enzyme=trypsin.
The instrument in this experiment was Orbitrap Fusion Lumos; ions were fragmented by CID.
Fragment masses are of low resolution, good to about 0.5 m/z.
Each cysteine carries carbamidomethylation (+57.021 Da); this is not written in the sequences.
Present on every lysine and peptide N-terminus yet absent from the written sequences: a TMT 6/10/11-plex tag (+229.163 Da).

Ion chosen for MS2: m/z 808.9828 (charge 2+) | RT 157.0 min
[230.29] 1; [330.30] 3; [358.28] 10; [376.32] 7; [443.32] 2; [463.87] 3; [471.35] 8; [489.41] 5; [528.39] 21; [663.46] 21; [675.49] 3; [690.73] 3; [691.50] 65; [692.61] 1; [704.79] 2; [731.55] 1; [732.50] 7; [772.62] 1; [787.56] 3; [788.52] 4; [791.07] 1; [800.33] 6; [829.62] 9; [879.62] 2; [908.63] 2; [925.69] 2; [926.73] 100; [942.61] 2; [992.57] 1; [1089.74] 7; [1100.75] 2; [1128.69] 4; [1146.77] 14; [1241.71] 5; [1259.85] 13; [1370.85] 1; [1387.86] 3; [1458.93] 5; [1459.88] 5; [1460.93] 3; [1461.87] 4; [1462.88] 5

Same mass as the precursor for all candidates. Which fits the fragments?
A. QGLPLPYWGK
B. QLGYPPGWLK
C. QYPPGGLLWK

It's B: QLGYPPGWLK.

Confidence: high
Assigned peaks:
a1	330.30
b1	358.28
y1	376.32
a2	443.32
y6++	463.87
b2	471.35
y2	489.41
b3	528.39
a4	663.46
y3	675.49
b4	691.50
b4 iso1	692.61
y4	732.50
b5	788.52
y5	829.62
y6	926.73
b7	942.61
y7	1089.74
b8	1128.69
y8	1146.77
b9	1241.71
y9	1259.85